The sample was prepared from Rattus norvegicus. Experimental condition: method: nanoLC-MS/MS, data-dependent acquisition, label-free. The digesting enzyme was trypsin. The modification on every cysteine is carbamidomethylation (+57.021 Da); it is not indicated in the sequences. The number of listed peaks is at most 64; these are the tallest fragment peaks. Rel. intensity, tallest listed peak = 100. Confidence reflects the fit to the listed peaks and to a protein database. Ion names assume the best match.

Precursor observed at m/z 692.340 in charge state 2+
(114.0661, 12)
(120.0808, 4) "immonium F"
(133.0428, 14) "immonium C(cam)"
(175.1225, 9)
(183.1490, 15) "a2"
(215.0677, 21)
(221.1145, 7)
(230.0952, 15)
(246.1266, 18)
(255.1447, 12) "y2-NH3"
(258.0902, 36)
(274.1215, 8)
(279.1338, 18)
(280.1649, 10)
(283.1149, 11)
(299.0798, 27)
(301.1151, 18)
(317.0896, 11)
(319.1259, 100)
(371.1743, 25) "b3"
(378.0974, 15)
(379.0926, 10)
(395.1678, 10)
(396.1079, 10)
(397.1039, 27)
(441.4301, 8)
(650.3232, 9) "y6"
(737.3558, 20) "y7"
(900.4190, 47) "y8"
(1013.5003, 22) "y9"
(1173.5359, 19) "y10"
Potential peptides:
1. LPCIYSGFSSPR 0.90
Modified residues: only the fixed ones
Elemental formula: C62H94N16O18S
Explained intensity: 32%
Bonds covered: 5 of 11
Protein match: Junctional adhesion molecule A (F11r, Q9JHY1)
Protein's organism: Rattus norvegicus
Residues whose order the peaks leave open: L1-P2, G7-R12